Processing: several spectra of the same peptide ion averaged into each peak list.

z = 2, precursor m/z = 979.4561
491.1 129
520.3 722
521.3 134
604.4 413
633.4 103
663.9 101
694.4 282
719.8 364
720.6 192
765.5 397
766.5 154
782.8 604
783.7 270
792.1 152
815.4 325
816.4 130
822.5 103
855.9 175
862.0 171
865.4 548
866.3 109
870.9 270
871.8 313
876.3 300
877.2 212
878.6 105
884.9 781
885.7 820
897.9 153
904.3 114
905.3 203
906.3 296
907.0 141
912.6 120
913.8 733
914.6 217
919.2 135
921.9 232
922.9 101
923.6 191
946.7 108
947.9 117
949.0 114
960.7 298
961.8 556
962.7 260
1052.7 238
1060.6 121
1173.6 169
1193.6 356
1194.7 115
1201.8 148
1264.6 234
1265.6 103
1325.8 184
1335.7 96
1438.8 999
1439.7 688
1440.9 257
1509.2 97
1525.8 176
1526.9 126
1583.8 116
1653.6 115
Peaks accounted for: {"y5": 520.3, "y6 +I": 633.4, "y11": 1193.6, "y12 +A": 1264.6, "y13 +A": 1335.7, "b4": 694.4, "b5 +A": 765.5, "b6 +G": 822.5, "b7 +T": 923.6, "b8 +E": 1052.7, "b10 +C[Carbamidomethyl]L": 1325.8, "b11 +I": 1438.8, "b12 +S": 1525.8, "y5 isotope": 521.3, "b5 isotope": 766.5, "y11 isotope": 1194.7, "y12 isotope": 1265.6, "b11 isotope": 1439.7, "b12 isotope": 1526.9}
Suggested sequence: [iTRAQ8plex]-SC[Carbamidomethyl]AAAGTEC[Carbamidomethyl]LISGWGN
ID confidence: confident
Mods: an iTRAQ 8-plex tag on the N-terminus, carbamidomethylation on C2 and carbamidomethylation on C9
Calculated monoisotopic mass: 1956.8977 Da
Matched intensity: 32%
Cleavages seen: 9 of 15

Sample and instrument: The sample material stems from Arabidopsis thaliana. The method of fragmentation was CID. MS2 resolution: low (0.5 m/z tolerance).